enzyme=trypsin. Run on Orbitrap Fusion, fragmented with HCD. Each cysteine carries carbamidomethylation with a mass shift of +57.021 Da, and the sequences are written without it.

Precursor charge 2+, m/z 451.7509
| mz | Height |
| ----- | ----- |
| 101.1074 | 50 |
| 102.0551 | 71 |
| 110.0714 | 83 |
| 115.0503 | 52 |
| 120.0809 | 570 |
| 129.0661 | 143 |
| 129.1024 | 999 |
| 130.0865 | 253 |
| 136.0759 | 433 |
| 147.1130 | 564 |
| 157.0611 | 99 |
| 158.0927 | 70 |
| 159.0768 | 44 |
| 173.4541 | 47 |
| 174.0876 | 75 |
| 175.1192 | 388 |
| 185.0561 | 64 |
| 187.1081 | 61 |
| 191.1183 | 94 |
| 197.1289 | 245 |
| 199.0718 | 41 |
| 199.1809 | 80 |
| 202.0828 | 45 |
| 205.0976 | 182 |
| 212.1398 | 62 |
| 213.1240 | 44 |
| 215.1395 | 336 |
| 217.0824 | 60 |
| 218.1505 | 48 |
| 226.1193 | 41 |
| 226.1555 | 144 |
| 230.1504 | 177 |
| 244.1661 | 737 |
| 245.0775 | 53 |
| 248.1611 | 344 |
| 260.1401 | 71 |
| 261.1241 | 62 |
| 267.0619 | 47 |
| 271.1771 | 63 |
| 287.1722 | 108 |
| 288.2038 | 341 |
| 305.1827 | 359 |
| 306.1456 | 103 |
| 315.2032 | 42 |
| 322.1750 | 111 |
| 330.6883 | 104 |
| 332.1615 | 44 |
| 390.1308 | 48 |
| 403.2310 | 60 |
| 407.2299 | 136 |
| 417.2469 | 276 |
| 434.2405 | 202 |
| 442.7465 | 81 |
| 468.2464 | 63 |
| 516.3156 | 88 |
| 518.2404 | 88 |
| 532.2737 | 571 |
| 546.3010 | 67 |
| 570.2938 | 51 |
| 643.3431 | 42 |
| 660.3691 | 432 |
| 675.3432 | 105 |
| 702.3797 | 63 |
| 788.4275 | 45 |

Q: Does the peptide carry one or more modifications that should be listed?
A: None.

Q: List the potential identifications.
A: EIKDELR
How sure: 0.99

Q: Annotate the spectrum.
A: 101.1074 immonium K | 102.0551 a1 | 158.0927 y1-NH3 | 175.1192 y1 | 215.1395 a2 | 271.1771 y2-NH3 | 288.2038 y2 | 322.1750 y5-NH3++ | 330.6883 y5++ | 417.2469 y3 | 442.7465 p-H2O++ | 468.2464 b4-H2O | 532.2737 y4 | 643.3431 y5-NH3 | 660.3691 y5